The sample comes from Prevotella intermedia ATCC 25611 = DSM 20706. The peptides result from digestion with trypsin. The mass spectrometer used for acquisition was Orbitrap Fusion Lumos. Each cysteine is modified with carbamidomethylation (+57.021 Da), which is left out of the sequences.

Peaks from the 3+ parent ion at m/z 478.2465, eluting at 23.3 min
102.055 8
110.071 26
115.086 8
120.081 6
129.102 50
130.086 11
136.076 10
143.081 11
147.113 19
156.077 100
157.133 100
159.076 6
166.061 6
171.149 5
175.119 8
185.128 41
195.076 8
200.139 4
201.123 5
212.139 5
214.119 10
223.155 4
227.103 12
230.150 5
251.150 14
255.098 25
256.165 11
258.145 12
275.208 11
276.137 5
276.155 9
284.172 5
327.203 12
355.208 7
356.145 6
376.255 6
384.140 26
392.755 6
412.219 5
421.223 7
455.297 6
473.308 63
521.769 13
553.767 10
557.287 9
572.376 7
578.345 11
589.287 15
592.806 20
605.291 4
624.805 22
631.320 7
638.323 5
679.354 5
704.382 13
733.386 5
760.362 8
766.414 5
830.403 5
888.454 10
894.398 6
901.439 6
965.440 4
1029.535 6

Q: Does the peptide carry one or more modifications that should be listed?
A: Yep: oxidation on M6.

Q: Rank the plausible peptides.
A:
1. ALAAAM[+15.9949]KEFEAKH - 99%

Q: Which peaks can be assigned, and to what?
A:
102.055 → Imm-E
110.071 → Imm-H
115.086 → int(AA-CO)
120.081 → Imm-F
143.081 → int(AA)
156.077 → y1
157.133 → a2
185.128 → b2
200.139 → int(AK)
214.119 → int(AAA)
230.150 → int(KE-CO)
256.165 → b3
258.145 → int(KE)
276.137 → int(M[+15.9949]K)
284.172 → y2
327.203 → b4
355.208 → y3
521.769 → y9-CH4SO²⁺
553.767 → y9²⁺
557.287 → y10-CH4SO²⁺
589.287 → y10²⁺
592.806 → y11-CH4SO²⁺
624.805 → y11²⁺
631.320 → y5
760.362 → y6
888.454 → y7

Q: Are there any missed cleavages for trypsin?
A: 2 skipped, after K7 and K12.

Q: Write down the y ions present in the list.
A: y1, y2, y3, y5, y6, y7, y9, y10 and y11.

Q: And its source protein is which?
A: Phosphoserine aminotransferase (serC, A0A0H5B207), residues 344 to 356.

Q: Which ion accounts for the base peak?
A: The ion observed at m/z 156.077 is y1. It represents the last residue (H), charge 1+.